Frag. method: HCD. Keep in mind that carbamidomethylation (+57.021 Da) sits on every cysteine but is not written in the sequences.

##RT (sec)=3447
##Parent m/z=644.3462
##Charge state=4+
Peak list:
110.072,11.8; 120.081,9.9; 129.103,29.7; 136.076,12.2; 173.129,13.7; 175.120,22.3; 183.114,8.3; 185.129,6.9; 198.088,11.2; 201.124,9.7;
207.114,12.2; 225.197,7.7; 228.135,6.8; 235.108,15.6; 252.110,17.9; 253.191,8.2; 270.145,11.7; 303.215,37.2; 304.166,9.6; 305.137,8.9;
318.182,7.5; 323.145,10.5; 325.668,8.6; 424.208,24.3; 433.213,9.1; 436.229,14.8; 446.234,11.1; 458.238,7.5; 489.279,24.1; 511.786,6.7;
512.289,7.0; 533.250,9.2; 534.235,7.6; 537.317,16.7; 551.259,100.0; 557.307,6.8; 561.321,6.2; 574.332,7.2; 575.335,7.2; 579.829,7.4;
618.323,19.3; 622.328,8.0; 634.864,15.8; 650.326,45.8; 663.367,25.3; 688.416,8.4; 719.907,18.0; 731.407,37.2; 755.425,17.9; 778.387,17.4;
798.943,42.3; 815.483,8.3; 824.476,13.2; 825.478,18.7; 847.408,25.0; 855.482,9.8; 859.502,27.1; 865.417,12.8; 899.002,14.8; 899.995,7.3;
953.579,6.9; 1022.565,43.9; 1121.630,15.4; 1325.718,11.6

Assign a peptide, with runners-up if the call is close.
HNALDVQSLSALGFVYKLEGEKR
Confidence: 0.99

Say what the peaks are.
immonium H at 110.072 | immonium F at 120.081 | immonium Y at 136.076 | SL-CO internal at 173.129 | y1 at 175.120 | SL-H2O internal at 183.114 | AL internal at 185.129 | SL internal at 201.124 | VQ internal at 228.135 | b2 at 252.110 | y2 at 303.215 | GFV internal at 304.166 | b3-H2O at 305.137 | LGF internal at 318.182 | b3 at 323.145 | b6 2+ at 325.668 | b8-H2O 2+ at 424.208 | b8 2+ at 433.213 | b4 at 436.229 | y4 at 489.279 | y8 2+ at 511.786 | y8 2+ isotope at 512.289 | b5-H2O at 533.250 | b5-NH3 at 534.235 | b5 at 551.259 | y9 2+ at 561.321 | y5 at 618.323 | a6 at 622.328 | b6 at 650.326 | y11 2+ at 663.367 | y12 2+ at 719.907 | y6 at 731.407 | y13 2+ at 755.425 | b7 at 778.387 | y14 2+ at 798.943 | b8-H2O at 847.408 | y15 2+ at 855.482 | y7 at 859.502 | b8 at 865.417 | y16 2+ at 899.002 | y8 at 1022.565 | y9 at 1121.630 | y11 at 1325.718